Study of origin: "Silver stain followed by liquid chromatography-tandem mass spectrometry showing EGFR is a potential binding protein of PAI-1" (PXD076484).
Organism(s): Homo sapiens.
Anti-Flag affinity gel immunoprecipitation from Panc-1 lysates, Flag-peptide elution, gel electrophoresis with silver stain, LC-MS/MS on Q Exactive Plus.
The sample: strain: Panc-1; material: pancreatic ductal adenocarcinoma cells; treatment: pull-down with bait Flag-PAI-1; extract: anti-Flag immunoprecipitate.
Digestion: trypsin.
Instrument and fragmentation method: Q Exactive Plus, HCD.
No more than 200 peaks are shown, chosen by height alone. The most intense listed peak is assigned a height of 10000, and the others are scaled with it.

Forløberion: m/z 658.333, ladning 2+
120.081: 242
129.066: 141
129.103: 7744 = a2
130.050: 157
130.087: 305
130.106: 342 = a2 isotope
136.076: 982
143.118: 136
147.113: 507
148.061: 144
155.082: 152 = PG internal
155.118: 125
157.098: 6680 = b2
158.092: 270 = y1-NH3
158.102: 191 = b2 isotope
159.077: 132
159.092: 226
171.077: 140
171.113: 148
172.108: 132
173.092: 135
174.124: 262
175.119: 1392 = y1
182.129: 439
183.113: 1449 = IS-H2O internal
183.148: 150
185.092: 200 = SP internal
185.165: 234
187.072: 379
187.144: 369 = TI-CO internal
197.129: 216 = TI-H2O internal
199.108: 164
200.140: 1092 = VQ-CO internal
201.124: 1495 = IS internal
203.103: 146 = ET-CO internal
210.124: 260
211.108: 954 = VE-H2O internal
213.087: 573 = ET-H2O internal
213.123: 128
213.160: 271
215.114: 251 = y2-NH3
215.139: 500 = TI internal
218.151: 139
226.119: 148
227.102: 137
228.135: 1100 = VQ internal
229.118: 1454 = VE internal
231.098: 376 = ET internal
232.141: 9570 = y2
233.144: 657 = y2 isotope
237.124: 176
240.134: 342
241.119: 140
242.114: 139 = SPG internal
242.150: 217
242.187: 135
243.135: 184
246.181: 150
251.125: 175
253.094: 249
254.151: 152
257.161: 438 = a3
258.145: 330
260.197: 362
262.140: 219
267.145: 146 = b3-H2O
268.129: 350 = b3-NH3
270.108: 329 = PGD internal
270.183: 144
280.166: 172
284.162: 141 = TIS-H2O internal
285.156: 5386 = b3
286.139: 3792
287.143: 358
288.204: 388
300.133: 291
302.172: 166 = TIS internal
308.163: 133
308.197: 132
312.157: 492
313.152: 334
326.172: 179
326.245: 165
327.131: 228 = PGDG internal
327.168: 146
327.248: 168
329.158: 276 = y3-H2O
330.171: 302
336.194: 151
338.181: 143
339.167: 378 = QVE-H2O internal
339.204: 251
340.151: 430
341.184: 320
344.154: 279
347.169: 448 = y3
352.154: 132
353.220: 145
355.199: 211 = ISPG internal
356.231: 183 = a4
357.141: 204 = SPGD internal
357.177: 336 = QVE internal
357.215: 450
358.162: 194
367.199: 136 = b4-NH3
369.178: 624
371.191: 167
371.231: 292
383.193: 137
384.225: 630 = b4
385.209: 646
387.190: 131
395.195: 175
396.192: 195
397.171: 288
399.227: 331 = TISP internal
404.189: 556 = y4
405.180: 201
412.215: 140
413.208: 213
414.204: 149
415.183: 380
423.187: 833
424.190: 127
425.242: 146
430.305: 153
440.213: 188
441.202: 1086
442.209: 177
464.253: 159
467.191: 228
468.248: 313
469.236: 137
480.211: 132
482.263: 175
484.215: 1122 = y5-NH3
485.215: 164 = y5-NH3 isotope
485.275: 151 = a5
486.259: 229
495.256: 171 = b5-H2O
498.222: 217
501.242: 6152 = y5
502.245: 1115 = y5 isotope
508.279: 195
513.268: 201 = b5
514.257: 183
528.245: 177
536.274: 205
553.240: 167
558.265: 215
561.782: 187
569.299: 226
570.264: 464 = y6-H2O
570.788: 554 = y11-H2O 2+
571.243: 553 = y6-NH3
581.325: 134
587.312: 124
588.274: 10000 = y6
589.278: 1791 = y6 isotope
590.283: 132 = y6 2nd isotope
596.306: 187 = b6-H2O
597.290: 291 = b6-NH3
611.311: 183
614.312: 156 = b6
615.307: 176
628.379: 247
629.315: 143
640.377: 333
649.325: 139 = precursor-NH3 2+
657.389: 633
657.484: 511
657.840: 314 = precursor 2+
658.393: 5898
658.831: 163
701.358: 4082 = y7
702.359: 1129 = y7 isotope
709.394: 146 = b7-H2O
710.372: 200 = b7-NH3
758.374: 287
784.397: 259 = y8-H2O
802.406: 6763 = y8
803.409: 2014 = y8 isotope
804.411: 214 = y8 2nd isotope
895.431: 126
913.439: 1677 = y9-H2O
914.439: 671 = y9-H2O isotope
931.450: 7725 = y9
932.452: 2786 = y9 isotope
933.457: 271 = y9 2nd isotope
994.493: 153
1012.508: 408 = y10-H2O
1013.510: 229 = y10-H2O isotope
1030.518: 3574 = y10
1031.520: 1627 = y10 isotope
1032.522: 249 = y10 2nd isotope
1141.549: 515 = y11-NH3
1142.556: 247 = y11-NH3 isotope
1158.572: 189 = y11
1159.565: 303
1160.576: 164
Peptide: GVQVETISPGDGR as its M+1 isotope
Match confidence: toss-up, 55%
Alternatives: GVQ[Deamidated]VETISPGDGR - long shot, 35%
The 1 Da shift has two readings: isotope or deamidation.
Source protein: Peptidyl-prolyl cis-trans isomerase FKBP1A (FKBP1A, P62942); Organism: Homo sapiens; Precursor neutral mass: 1314.651 Da (M+1 peak)